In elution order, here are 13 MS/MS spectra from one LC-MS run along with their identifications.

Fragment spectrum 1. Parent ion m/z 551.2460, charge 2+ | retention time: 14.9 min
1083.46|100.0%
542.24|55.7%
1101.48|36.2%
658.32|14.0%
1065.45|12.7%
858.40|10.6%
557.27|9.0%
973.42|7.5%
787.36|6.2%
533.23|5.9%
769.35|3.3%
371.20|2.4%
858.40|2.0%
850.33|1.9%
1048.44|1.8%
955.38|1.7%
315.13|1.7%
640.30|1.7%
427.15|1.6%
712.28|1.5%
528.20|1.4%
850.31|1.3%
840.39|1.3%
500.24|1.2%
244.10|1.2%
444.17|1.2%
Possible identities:
- QDAETGEHSK 0.99
Mods: none
Theoretical neutral mass: 1100.4734 Da
Residues the ladder does not order: H8-S9
Annotated peaks: 244.10 = b2; 315.13 = b3; 371.20 = y3; 427.15 = b4-NH3; 444.17 = b4; 500.24 = y4; 528.20 = b5-NH3; 542.24 = precursor-H2O^2; 557.27 = y5; 640.30 = y6-H2O; 658.32 = y6; 769.35 = y7-H2O; 787.36 = y7; 840.39 = y8-H2O; 850.33 = b8-H2O; 858.40 = y8; 955.38 = b9; 973.42 = y9; 1101.48 = precursor

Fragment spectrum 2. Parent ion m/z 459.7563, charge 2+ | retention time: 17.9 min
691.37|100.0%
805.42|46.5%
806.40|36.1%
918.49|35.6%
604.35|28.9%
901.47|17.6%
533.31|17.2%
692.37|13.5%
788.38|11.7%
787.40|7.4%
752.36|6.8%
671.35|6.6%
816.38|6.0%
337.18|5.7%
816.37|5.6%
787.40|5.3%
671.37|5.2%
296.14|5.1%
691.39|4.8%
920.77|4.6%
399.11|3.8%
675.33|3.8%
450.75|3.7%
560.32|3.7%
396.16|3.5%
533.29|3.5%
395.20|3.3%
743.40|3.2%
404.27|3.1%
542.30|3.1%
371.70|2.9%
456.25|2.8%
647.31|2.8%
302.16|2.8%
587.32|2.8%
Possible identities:
- LNSAETKR 0.99
Mods: none
Theoretical neutral mass: 917.4930 Da
Residues the ladder does not order: T6-R8
Annotated peaks: 337.18 = y6-H2O^2; 404.27 = y3; 450.75 = precursor-H2O^2; 533.31 = y4; 587.32 = y5-NH3; 604.35 = y5; 691.37 = y6; 787.40 = y7-H2O; 788.38 = y7-NH3; 805.42 = y7

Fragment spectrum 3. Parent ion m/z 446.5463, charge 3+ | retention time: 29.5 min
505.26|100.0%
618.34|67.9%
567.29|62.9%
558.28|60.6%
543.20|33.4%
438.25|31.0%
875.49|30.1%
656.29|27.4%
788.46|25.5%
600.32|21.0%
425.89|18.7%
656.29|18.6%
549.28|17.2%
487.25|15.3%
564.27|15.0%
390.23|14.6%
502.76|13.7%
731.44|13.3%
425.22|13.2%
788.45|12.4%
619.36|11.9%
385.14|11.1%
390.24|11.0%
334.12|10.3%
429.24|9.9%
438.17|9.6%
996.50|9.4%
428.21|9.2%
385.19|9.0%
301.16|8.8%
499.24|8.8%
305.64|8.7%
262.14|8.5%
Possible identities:
- GM(ox)EESGLIDKDK 0.99
Mods: oxidation on M2
Theoretical neutral mass: 1336.6180 Da
Residues the ladder does not order: G1-M2, D11-K12
Annotated peaks: 262.14 = y2; 301.16 = y5-NH3^2; 390.24 = y3; 425.22 = precursor-CH4SO^3; 429.24 = y8-H2O^2; 438.25 = y8^2; 487.25 = y4-H2O; 502.76 = y9^2; 505.26 = y4; 543.20 = b6-CH4SO; 558.28 = y10-H2O^2; 567.29 = y10^2; 618.34 = y5; 656.29 = b7-CH4SO; 731.44 = y6; 788.45 = y7; 875.49 = y8

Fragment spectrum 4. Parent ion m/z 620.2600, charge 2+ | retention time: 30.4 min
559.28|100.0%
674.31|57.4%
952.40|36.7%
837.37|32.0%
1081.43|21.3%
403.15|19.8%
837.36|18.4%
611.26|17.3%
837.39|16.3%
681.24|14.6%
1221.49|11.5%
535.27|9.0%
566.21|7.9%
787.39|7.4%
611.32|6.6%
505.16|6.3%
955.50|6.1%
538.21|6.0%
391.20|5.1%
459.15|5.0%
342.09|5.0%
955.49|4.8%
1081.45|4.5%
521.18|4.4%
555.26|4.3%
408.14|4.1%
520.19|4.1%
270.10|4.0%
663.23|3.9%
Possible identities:
- ASEDYDPATDR 0.99
Mods: none
Theoretical neutral mass: 1238.5051 Da
Residues the ladder does not order: A1-S2, P7-A8, T9-R11
Annotated peaks: 270.10 = b3-H2O; 391.20 = y3; 403.15 = b4; 408.14 = EDY internal; 538.21 = a5; 559.28 = y5; 566.21 = b5; 611.26 = precursor-H2O^2; 663.23 = b6-H2O; 674.31 = y6; 681.24 = b6; 837.37 = y7; 952.40 = y8; 1081.43 = y9

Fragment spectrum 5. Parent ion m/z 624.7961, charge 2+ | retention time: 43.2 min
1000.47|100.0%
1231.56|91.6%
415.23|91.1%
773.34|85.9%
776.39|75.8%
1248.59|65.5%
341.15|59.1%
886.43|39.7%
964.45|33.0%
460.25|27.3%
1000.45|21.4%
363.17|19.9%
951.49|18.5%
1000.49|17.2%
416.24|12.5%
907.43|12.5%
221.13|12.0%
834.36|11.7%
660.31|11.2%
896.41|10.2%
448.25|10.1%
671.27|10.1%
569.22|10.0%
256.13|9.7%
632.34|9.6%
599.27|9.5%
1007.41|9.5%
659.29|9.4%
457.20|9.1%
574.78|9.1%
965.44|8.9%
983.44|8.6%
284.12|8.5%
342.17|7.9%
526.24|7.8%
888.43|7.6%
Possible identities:
- TFNLNDEPGNK 0.99
Mods: none
Theoretical neutral mass: 1247.5782 Da
Residues the ladder does not order: T1-F2, D6-E7, P8-K11
Annotated peaks: 221.13 = a2; 284.12 = EPG internal; 363.17 = b3; 415.23 = y4; 457.20 = NLND internal; 659.29 = y6; 773.34 = y7; 834.36 = b7; 886.43 = y8; 983.44 = y9-NH3; 1000.47 = y9; 1248.59 = precursor

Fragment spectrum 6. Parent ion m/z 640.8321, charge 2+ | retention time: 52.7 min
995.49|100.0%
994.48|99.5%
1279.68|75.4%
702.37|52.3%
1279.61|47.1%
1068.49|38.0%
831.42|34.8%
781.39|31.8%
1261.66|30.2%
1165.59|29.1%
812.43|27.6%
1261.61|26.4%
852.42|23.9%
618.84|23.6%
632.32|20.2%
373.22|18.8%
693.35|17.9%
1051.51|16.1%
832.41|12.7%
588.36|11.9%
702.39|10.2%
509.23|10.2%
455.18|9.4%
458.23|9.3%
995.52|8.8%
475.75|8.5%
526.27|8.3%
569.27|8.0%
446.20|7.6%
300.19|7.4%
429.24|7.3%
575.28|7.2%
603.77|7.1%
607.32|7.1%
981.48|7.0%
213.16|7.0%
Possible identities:
- IVSEASSGFDIR 0.90
Mods: none
Theoretical neutral mass: 1279.6408 Da
Residues the ladder does not order: I1-V2, G8-R12
Annotated peaks: 213.16 = b2; 300.19 = b3; 429.24 = b4; 575.28 = y11-H2O^2; 607.32 = y5; 632.32 = precursor-NH3^2; 781.39 = y7; 852.42 = y8; 981.48 = y9; 1068.49 = y10

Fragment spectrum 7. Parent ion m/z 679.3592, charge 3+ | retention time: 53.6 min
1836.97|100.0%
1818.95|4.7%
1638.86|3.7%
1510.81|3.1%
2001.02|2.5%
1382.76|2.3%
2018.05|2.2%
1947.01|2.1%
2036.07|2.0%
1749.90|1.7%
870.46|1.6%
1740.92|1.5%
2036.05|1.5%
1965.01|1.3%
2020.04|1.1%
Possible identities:
- AQPTQQGTSTRPTIFFQK 0.90
Mods: none
Theoretical neutral mass: 2035.0487 Da
Residues the ladder does not order: G7-K18
Annotated peaks: 870.46 = y15^2; 1382.76 = y12; 1510.81 = y13; 1638.86 = y14; 1818.95 = y16-H2O; 1836.97 = y16; 1947.01 = y17-H2O; 1965.01 = y17; 2036.07 = precursor

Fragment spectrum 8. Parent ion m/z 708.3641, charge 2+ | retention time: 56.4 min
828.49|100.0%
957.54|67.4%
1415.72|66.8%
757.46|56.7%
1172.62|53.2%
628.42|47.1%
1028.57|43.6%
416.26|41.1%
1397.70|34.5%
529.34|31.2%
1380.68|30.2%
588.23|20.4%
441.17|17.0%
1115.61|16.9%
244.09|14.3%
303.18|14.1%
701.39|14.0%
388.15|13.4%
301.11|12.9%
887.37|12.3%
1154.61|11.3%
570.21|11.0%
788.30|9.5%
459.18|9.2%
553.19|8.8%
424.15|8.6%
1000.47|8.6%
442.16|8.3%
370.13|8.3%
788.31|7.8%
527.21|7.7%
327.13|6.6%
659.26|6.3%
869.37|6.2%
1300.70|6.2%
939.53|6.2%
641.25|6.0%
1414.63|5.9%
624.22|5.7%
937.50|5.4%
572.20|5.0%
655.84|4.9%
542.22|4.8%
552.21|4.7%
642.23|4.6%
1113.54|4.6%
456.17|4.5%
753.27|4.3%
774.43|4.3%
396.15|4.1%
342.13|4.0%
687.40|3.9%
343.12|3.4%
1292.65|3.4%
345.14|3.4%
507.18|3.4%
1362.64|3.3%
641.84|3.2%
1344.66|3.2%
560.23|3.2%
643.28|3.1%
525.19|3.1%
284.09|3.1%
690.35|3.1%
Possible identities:
- DQGSAEAEVLLQR 0.99
Mods: none
Theoretical neutral mass: 1414.7052 Da
Residues the ladder does not order: Q12-R13
Annotated peaks: 244.09 = b2; 284.09 = b3-NH3; 301.11 = b3; 303.18 = y2; 345.14 = GSAE internal; 370.13 = b4-H2O; 388.15 = b4; 416.26 = y3; 441.17 = b5-H2O; 442.16 = b5-NH3; 459.18 = b5; 529.34 = y4; 560.23 = a6; 570.21 = b6-H2O; 588.23 = b6; 628.42 = y5; 641.25 = b7-H2O; 641.84 = y12-H2O^2; 642.23 = b7-NH3; 659.26 = b7; 757.46 = y6; 788.30 = b8; 828.49 = y7; 869.37 = b9-H2O; 887.37 = b9; 939.53 = y8-H2O; 957.54 = y8; 1000.47 = b10; 1028.57 = y9; 1113.54 = b11; 1115.61 = y10; 1154.61 = y11-H2O; 1172.62 = y11; 1300.70 = y12; 1415.72 = precursor

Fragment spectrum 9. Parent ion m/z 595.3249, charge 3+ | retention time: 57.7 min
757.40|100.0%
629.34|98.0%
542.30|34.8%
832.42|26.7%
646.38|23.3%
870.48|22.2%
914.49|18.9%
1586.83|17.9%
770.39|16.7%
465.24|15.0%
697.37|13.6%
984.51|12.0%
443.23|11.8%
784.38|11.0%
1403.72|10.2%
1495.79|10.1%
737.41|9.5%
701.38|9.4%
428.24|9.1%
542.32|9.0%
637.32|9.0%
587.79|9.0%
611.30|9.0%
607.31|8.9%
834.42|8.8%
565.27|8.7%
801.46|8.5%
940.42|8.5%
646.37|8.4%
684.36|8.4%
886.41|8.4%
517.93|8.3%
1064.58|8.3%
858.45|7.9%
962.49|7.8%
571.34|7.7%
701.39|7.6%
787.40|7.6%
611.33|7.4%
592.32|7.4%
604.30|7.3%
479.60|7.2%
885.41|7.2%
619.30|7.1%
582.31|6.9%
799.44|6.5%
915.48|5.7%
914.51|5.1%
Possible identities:
- TGITVTQVNIQSAQAPR 0.90
Mods: none
Theoretical neutral mass: 1782.9588 Da
Residues the ladder does not order: T1-Q7, A13-R17
Annotated peaks: 443.23 = TQVN internal; 542.30 = y5; 611.33 = y6-H2O; 629.34 = y6; 684.36 = b7-NH3; 697.37 = y13-H2O^2; 701.38 = b7; 757.40 = y7; 870.48 = y8; 914.49 = b9; 984.51 = y9; 1495.79 = b15-NH3

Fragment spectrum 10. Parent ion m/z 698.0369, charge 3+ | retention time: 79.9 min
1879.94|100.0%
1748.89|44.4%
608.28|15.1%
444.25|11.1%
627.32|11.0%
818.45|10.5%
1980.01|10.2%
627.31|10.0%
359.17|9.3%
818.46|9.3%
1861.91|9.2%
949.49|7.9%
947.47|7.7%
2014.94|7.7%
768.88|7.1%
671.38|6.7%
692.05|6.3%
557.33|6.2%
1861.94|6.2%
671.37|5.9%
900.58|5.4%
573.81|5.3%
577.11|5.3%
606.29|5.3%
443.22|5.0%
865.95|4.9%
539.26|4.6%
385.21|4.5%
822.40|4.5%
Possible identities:
- LVMPEHLPVEEFNLPEAK 0.90
Mods: none
Theoretical neutral mass: 2091.0711 Da
Residues the ladder does not order: L1-V2, P4-E10, P15-K18
Annotated peaks: 444.25 = y4; 557.33 = y5; 627.31 = y16^3; 671.37 = y6; 818.45 = y7; 865.95 = y15-H2O^2; 947.47 = y8; 1748.89 = y15; 1861.91 = y16-H2O; 1879.94 = y16

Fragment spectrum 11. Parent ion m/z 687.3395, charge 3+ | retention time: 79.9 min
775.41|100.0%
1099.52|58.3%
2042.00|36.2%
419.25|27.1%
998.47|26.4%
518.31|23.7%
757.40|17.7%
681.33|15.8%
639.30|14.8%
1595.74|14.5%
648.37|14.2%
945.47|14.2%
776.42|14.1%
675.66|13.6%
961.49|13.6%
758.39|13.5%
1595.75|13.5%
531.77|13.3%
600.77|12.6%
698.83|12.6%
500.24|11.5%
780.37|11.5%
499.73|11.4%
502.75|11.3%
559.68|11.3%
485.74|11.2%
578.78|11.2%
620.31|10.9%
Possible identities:
- GGHVQTFAEATWQEVMLR 0.90
Mods: none
Theoretical neutral mass: 2058.9945 Da
Residues the ladder does not order: G1-A10, Q13-E14, M16-R18
Annotated peaks: 419.25 = y3; 499.73 = b10^2; 518.31 = y4; 531.77 = y8^2; 681.33 = precursor-H2O^3; 698.83 = b13-NH3^2; 757.40 = y6-H2O; 758.39 = y6-NH3; 775.41 = y6; 780.37 = b8-H2O; 961.49 = y7; 998.47 = b10; 1099.52 = b11

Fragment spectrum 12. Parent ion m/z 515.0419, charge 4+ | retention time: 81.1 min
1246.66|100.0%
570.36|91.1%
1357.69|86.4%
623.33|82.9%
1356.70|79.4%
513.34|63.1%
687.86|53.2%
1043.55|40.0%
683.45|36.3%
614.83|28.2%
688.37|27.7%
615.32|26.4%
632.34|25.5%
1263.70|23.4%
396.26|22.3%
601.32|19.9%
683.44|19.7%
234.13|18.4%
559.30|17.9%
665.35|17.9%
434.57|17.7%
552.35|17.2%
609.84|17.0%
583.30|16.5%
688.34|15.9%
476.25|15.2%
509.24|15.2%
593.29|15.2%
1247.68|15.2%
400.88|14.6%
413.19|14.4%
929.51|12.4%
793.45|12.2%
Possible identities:
- QHFLGLIHNWQIGPGVLK 0.90
Mods: none
Theoretical neutral mass: 2056.1370 Da
Residues the ladder does not order: Q1-F3, L4-G5, L6-W10, P14-K18
Annotated peaks: 413.19 = b3; 509.24 = b4-NH3; 513.34 = y5; 570.36 = y6; 583.30 = b5; 614.83 = b10-H2O^2; 615.32 = b10-NH3^2; 683.45 = y7; 687.86 = b11^2; 929.51 = b8-NH3; 1043.55 = b9-NH3; 1246.66 = b10; 1356.70 = b11-H2O; 1357.69 = b11-NH3

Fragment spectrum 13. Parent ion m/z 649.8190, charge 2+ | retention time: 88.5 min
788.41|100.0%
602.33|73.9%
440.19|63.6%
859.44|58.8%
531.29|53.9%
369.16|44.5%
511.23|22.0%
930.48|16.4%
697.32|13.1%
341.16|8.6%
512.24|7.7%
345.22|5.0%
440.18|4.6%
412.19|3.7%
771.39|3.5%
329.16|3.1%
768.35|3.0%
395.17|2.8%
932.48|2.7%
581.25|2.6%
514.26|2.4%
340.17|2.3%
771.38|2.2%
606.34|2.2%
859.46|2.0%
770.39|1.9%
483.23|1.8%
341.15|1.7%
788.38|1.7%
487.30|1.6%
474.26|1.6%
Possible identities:
- (pyro)-QAWAAWAGEIGR 0.99
Mods: cyclisation to pyroglutamate on the N-terminus
Theoretical neutral mass: 1297.6204 Da
Residues the ladder does not order: Q1-W3, I10-R12
Annotated peaks: 329.16 = AWA internal; 341.16 = a3; 345.22 = y3; 369.16 = b3; 440.19 = b4; 474.26 = y4; 483.23 = a5; 511.23 = b5; 514.26 = y5-NH3; 531.29 = y5; 602.33 = y6; 697.32 = b6; 768.35 = b7; 771.38 = y7-NH3; 788.41 = y7; 859.44 = y8; 930.48 = y9

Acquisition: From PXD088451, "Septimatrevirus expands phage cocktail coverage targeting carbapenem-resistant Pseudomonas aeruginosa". Protease for the digest: trypsin. The spectra were recorded on timsTOF HT.